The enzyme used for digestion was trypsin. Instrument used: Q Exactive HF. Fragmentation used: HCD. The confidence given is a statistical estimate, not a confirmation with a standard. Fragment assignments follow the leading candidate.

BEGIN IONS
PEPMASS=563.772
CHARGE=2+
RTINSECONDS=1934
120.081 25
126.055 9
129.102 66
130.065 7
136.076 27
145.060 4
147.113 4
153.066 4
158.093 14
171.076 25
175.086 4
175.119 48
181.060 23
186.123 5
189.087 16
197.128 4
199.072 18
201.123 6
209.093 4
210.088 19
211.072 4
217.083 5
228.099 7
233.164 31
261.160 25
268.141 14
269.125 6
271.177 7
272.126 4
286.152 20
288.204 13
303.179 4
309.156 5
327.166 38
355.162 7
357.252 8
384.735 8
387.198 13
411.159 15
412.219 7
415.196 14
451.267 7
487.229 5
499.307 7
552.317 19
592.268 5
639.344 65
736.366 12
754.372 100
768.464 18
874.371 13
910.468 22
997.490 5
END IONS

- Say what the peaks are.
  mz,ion
136.076,imm. Y
145.060,int(SG)
158.093,y1-NH3
175.119,y1
189.087,a2
199.072,b2-H2O
217.083,b2
271.177,y2-NH3
272.126,int(GVD)
288.204,y2
355.162,b4-H2O
451.267,y3
552.317,y4
639.344,y5
736.366,y6-H2O
754.372,y6
910.468,y8
997.490,y9

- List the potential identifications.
  ESGVDSTYLR, 99%

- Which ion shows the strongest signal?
  m/z 754.372 is y6: the last 6 residues (DSTYLR), charge 1+.

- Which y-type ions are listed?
  y1, y2, y3, y4, y5, y6, y8 and y9.